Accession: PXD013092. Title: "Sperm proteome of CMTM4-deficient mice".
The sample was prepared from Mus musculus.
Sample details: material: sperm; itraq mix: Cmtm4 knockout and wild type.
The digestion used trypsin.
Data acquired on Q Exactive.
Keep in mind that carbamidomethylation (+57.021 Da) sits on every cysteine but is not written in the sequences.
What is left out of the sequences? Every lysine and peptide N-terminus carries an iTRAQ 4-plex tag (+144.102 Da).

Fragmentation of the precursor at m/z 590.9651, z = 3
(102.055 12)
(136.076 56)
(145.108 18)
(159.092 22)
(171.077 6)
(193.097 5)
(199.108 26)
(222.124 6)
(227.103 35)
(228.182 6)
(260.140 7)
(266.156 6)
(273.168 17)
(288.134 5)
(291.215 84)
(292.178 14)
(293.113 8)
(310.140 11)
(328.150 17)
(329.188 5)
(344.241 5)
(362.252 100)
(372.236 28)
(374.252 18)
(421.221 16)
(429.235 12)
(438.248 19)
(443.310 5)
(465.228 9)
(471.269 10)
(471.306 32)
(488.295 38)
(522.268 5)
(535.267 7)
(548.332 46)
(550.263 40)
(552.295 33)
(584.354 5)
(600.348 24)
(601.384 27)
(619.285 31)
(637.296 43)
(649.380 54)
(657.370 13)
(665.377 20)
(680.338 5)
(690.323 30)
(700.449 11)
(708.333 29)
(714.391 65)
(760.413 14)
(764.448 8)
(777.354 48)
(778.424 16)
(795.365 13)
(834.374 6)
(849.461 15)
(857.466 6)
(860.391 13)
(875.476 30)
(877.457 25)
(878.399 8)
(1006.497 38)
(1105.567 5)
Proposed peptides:
  FEESASTPETWAK (99%)
Monoisotopic mass: 1769.8716 Da | Bonds covered: 12 of 12 | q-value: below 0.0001 | Protein match: Tektin-4 (Tekt4, Q149S1) | Protein's organism: Mus musculus | Observed mass: 1769.873 Da | Order not fixed by the main ion series: none
Fragment ions:
291.215: y1
362.252: y2
548.332: y3
649.380: y4
778.424: y5
875.476: y6
292.178: b1
421.221: b2
550.263: b3
637.296: b4
708.333: b5
795.365: b6
344.241: y2-H2O
266.156: y3-NH3^2+
760.413: y5-H2O
857.466: y6-H2O
429.235: y6-H2O^2+
619.285: b4-H2O
690.323: b5-H2O
777.354: b6-H2O
878.399: b7-H2O
522.268: a3
680.338: a5
199.108: internal TP
227.103: internal PE
260.140: internal TW-CO
288.134: internal TW
310.140: internal TPE-H2O
328.150: internal TPE
102.055: immonium E
159.092: immonium W
145.108: intact tag